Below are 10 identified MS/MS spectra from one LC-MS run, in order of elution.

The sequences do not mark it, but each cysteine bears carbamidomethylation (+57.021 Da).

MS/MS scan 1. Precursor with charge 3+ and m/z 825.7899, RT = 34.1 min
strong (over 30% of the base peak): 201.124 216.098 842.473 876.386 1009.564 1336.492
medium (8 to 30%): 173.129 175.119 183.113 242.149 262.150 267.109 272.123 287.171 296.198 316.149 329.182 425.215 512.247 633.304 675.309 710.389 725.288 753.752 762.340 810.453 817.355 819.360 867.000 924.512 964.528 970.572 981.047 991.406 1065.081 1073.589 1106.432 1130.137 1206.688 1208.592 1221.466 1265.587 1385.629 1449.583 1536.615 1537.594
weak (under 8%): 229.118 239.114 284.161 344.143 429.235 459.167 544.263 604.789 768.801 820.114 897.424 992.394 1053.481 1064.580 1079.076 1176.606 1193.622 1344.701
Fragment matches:
m/z 842.473: y8
m/z 970.572: y9
m/z 1206.688: y11
m/z 810.453: y14++
m/z 867.000: y15++
m/z 924.512: y16++
m/z 981.047: y17++
m/z 1009.564: y18++
m/z 1073.589: y19++
m/z 1130.137: y20++
m/z 216.098: b2
m/z 329.182: b3
m/z 1064.580: y19-H2O++
m/z 1065.081: y19-NH3++
Peptide: TNIQGLDIHYIHVKPAQTQGIK as its M+1 isotope (fairly high, 90%)

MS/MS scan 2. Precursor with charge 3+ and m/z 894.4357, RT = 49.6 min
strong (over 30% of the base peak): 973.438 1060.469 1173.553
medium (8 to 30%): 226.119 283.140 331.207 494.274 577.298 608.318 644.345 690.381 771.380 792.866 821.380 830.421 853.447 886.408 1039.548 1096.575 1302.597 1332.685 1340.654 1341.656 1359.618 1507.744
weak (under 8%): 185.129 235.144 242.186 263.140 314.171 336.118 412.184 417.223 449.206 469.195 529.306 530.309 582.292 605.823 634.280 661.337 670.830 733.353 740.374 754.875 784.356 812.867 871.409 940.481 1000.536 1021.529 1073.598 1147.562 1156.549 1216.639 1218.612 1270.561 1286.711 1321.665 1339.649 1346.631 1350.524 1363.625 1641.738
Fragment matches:
m/z 331.207: y3
m/z 494.274: y4
m/z 608.318: y5
m/z 771.380: y6
m/z 886.408: y7
m/z 973.438: y8
m/z 1060.469: y9
m/z 1173.553: y10
m/z 1302.597: y11
m/z 1359.618: y12
m/z 792.866: y14++
m/z 1641.738: y15
m/z 821.380: y15++
m/z 242.186: b2
m/z 577.298: b5
m/z 690.381: b6
m/z 853.447: b7
m/z 940.481: b8
m/z 1039.548: b9
m/z 1096.575: b10
m/z 1321.665: b12
m/z 661.337: b12++
m/z 1507.744: b14
m/z 784.356: y14-NH3++
m/z 812.867: y15-NH3++
m/z 1021.529: b9-H2O
m/z 1340.654: prec++
m/z 226.119: PQ internal
m/z 283.140: GPQ internal
m/z 336.118: DGY internal
m/z 412.184: PQGE internal
m/z 449.206: DGYL internal
Peptide: LKDGYLYSVGPQGEISSDYNYGVR as its M+1 isotope (high, 99%)

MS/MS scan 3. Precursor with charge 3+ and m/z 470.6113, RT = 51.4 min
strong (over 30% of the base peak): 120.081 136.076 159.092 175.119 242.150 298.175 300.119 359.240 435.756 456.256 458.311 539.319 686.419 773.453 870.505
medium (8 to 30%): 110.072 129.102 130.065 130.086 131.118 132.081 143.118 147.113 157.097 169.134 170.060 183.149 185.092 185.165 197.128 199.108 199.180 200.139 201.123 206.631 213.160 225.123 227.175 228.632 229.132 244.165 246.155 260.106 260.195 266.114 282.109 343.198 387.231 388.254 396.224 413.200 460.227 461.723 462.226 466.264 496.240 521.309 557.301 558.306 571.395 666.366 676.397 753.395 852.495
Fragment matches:
m/z 175.119: y1
m/z 246.155: y2
m/z 359.240: y3
m/z 458.311: y4
m/z 571.395: y5
m/z 686.419: y6
m/z 773.453: y7
m/z 387.231: y7++
m/z 870.505: y8
m/z 435.756: y8++
m/z 242.150: b2
m/z 343.198: b3
m/z 539.319: b5
m/z 229.132: y2-NH3
m/z 852.495: y8-H2O
m/z 225.123: b2-NH3
m/z 521.309: b5-H2O
m/z 157.097: PS-CO internal
m/z 169.134: PV-CO internal
m/z 185.092: PS internal
m/z 185.165: IV-CO internal
m/z 197.128: PV internal
m/z 199.108: TP internal
m/z 213.160: IV internal
m/z 282.109: PSD-H2O internal
m/z 298.175: TPV internal
m/z 300.119: PSD internal
m/z 413.200: PSDI internal
m/z 496.240: PVPSD internal
Peptide: LQTPVPSDIVIAR as its M+1 isotope (high, 99%)

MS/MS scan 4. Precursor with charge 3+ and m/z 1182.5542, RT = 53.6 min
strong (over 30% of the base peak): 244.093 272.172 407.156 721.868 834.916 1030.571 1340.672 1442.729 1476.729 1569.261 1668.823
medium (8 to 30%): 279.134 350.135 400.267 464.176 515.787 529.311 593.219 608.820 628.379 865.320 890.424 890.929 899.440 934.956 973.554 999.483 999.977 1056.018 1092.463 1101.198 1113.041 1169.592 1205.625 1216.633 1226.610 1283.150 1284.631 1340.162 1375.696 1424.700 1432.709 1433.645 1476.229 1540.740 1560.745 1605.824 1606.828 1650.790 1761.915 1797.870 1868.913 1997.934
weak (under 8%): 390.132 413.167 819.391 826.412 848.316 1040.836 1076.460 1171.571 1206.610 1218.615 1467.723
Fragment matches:
m/z 272.172: y2
m/z 400.267: y3
m/z 529.311: y4
m/z 628.379: y5
m/z 973.554: y8
m/z 1030.571: y9
m/z 515.787: y9++
m/z 1216.633: y11
m/z 608.820: y11++
m/z 1442.729: y13
m/z 721.868: y13++
m/z 1668.823: y15
m/z 834.916: y15++
m/z 1797.870: y16
m/z 899.440: y16++
m/z 1868.913: y17
m/z 934.956: y17++
m/z 1997.934: y18
m/z 999.483: y18++
m/z 1056.018: y19++
m/z 1113.041: y20++
m/z 1169.592: y21++
m/z 1226.610: y22++
m/z 1283.150: y23++
m/z 1340.162: y24++
m/z 1375.696: y25++
m/z 1432.709: y26++
m/z 1476.229: y27++
m/z 1540.740: y28++
m/z 1569.261: y29++
m/z 1650.790: y30++
m/z 244.093: b2
m/z 407.156: b3
m/z 464.176: b4
m/z 593.219: b5
m/z 1092.463: b10
m/z 1433.645: b13
m/z 826.412: y15-NH3++
m/z 890.424: y16-H2O++
m/z 890.929: y16-NH3++
m/z 1467.723: y27-NH3++
m/z 1560.745: y29-NH3++
m/z 390.132: b3-NH3
m/z 848.316: b8-NH3
m/z 350.135: EYG internal
m/z 413.167: EPEG internal
m/z 999.977: y18++ isotope
m/z 1340.672: y24++ isotope
m/z 1476.729: y27++ isotope
Peptide: NEYGESNANLNLNIEAEPEPEGEGPTFVEKPR as its M+2 isotope (high, 99%)

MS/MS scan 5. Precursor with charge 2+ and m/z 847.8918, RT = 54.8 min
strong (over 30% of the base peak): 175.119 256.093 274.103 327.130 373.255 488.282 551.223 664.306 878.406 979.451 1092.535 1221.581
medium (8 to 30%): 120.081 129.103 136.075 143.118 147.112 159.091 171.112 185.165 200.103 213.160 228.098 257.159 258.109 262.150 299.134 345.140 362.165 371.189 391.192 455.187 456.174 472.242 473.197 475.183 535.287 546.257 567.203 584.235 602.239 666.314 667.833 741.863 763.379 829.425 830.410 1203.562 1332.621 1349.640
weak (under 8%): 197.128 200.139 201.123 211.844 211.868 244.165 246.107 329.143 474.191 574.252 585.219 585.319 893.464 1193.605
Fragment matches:
m/z 175.119: y1
m/z 262.150: y2
m/z 391.192: y3
m/z 551.223: y4
m/z 664.306: y5
m/z 763.379: y6
m/z 878.406: y7
m/z 979.451: y8
m/z 1092.535: y9
m/z 1221.581: y10
m/z 1349.640: y11
m/z 274.103: b3
m/z 345.140: b4
m/z 473.197: b5
m/z 602.239: b6
m/z 1203.562: y10-H2O
m/z 1332.621: y11-NH3
m/z 666.314: y11-H2O++
m/z 256.093: b3-H2O
m/z 327.130: b4-H2O
m/z 455.187: b5-H2O
m/z 456.174: b5-NH3
m/z 584.235: b6-H2O
m/z 585.219: b6-NH3
m/z 246.107: a3
m/z 185.165: VI-CO internal
m/z 200.103: AQ internal
m/z 213.160: VI internal
m/z 258.109: QE internal
m/z 329.143: AQE internal
m/z 371.189: QEI internal
m/z 472.242: QEIT internal
Peptide: DGTAQEITDVICESR as its M+1 isotope (high, 99%)

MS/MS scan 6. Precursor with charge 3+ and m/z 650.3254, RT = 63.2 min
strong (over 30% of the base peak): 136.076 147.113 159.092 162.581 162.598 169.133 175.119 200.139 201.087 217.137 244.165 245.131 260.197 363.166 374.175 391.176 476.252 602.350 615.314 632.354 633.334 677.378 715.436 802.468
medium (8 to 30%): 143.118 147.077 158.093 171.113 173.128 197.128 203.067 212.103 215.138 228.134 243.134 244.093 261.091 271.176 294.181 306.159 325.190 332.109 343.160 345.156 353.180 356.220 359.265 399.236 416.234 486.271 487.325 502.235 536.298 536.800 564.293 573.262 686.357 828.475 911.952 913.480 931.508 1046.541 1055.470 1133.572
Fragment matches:
m/z 147.113: y1
m/z 260.197: y2
m/z 359.265: y3
m/z 487.325: y4
m/z 244.165: y4++
m/z 602.350: y5
m/z 715.436: y6
m/z 802.468: y7
m/z 931.508: y8
m/z 1046.541: y9
m/z 197.128: b2-CH4SO
m/z 332.109: DES internal
m/z 343.160: DQV internal
Peptide: LM(+15.99)EIGAAEADESLDQVLK as its M+1 isotope (high, 98%)

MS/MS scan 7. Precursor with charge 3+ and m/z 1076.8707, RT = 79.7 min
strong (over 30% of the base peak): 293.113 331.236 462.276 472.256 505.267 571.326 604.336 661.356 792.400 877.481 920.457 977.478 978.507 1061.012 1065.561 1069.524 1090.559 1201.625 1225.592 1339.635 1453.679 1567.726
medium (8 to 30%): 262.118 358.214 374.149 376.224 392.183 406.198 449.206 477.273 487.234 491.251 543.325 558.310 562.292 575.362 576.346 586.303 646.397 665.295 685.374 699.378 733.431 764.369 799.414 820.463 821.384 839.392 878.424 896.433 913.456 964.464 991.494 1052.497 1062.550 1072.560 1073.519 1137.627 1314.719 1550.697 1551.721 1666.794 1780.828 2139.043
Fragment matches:
m/z 331.236: y3
m/z 462.276: y4
m/z 575.362: y5
m/z 646.397: y6
m/z 733.431: y7
m/z 820.463: y8
m/z 877.481: y9
m/z 1065.561: y11
m/z 1225.592: y12
m/z 1339.635: y13
m/z 1453.679: y14
m/z 1567.726: y15
m/z 1666.794: y16
m/z 1780.828: y17
m/z 964.464: y18++
m/z 1069.524: y20++
m/z 376.224: b3
m/z 505.267: b4
m/z 604.336: b5
m/z 661.356: b6
m/z 792.400: b7
m/z 920.457: b8
m/z 977.478: b9
m/z 1090.559: b10
m/z 1550.697: y15-NH3
m/z 1061.012: y20-NH3++
m/z 358.214: b3-H2O
m/z 1072.560: b10-H2O
m/z 477.273: a4
m/z 262.118: FN internal
m/z 293.113: YE internal
m/z 374.149: GMQG internal
m/z 392.183: YEV internal
m/z 406.198: IYE internal
m/z 449.206: YEVG internal
m/z 472.256: PIFN internal
m/z 571.326: PIFNV internal
Peptide: VIYEVGMQGIPIFNVNNNCSTGSSALMLAK as its M+1 isotope (high, 99%)

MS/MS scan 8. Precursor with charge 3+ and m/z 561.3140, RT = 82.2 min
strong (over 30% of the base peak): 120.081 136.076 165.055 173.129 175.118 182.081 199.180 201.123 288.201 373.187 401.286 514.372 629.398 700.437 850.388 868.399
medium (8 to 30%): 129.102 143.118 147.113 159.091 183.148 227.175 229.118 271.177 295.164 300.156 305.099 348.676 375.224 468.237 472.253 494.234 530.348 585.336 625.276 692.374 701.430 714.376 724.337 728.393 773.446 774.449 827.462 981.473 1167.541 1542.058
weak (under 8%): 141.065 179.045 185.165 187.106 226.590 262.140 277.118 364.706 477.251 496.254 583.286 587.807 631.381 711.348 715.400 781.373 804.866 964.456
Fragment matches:
m/z 175.118: y1
m/z 288.201: y2
m/z 401.286: y3
m/z 514.372: y4
m/z 629.398: y5
m/z 700.437: y6
m/z 494.234: b5
m/z 625.276: b6
m/z 724.337: b7
m/z 781.373: b8
m/z 868.399: b9
m/z 981.473: b10
m/z 1167.541: b12
m/z 271.177: y2-NH3
m/z 585.336: y11-H2O++
m/z 774.449: y15-H2O++
m/z 850.388: b9-H2O
m/z 173.129: SL-CO internal
m/z 199.180: IL-CO internal
m/z 201.123: SL internal
m/z 227.175: IL internal
m/z 229.118: DI internal
m/z 300.156: LAD internal
Peptide: DGALHMVGSLADILLR as its M+1 isotope (fairly high, 90%)

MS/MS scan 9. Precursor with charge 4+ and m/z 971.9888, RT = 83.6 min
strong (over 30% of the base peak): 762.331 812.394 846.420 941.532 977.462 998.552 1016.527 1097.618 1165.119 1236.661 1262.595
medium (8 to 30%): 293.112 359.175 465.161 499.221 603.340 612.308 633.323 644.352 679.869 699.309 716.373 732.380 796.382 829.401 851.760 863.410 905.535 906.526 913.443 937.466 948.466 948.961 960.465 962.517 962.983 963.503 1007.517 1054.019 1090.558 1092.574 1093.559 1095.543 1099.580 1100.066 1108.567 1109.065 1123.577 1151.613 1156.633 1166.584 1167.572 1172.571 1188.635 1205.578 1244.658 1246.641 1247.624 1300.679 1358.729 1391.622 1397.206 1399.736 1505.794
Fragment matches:
m/z 603.340: y5
m/z 732.380: y6
m/z 846.420: y7
m/z 977.462: y8
m/z 1090.558: y9
m/z 1205.578: y10
m/z 1262.595: y11
m/z 1391.622: y12
m/z 699.309: b6
m/z 812.394: b7
m/z 1123.577: b10
m/z 1236.661: b11
m/z 1399.736: b12
m/z 1016.527: b17++
m/z 1108.567: b19++
m/z 1165.119: b20++
m/z 1246.641: b21++
m/z 1397.206: b24++
m/z 829.401: y7-NH3
m/z 1095.543: y19-H2O++
m/z 1007.517: b17-H2O++
m/z 1100.066: b19-NH3++
m/z 293.112: YE internal
m/z 359.175: LMN internal
m/z 465.161: YEGD internal
m/z 1109.065: b19++ isotope
Peptide: EFGIDHLPTLIYFEDKIPSIYEGDLMNEDEVLK as its M+2 isotope (high, 98%)

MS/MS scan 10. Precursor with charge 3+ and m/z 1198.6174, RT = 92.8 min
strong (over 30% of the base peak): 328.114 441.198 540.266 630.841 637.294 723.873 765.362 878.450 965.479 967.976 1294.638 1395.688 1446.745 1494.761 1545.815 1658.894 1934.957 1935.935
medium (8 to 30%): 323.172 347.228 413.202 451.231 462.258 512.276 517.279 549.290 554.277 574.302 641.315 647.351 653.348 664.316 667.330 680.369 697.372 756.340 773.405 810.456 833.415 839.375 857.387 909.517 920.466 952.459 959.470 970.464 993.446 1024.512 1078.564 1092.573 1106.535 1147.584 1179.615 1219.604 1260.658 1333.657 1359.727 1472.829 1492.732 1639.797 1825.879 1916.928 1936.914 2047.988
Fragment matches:
m/z 347.228: y3
m/z 462.258: y4
m/z 549.290: y5
m/z 664.316: y6
m/z 765.362: y7
m/z 878.450: y8
m/z 965.479: y9
m/z 1078.564: y10
m/z 1179.615: y11
m/z 1294.638: y12
m/z 1395.688: y13
m/z 1494.761: y14
m/z 1934.957: y18
m/z 967.976: y18++
m/z 1024.512: y19++
m/z 637.294: b6
m/z 833.415: b8
m/z 993.446: b9
m/z 1106.535: b10
m/z 1219.604: b11
m/z 1333.657: b12
m/z 1446.745: b13
m/z 1545.815: b14
m/z 1658.894: b15
m/z 1916.928: y18-H2O
m/z 959.470: y18-NH3++
m/z 323.172: PPQ internal
m/z 328.114: PDD internal
m/z 441.198: LPDD internal
m/z 451.231: PPQQ internal
m/z 540.266: PDDIV internal
m/z 641.315: PDDIVT internal
m/z 647.351: PPQQPV internal
m/z 697.372: PVCILN internal
Peptide: GEPPQQPVCILNIVLPDDIVTDTISLTDSDSLK as its M+1 isotope (high, 99%)

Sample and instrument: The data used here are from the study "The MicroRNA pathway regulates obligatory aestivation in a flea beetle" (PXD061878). The biological material was derived from Psylliodes chrysocephalus. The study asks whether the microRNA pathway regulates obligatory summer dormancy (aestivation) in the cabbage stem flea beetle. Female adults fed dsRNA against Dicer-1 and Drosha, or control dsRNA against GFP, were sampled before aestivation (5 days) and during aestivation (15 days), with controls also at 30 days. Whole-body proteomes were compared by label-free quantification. Protease used: trypsin. Acquisition details: instrument Q Exactive, fragmentation HCD.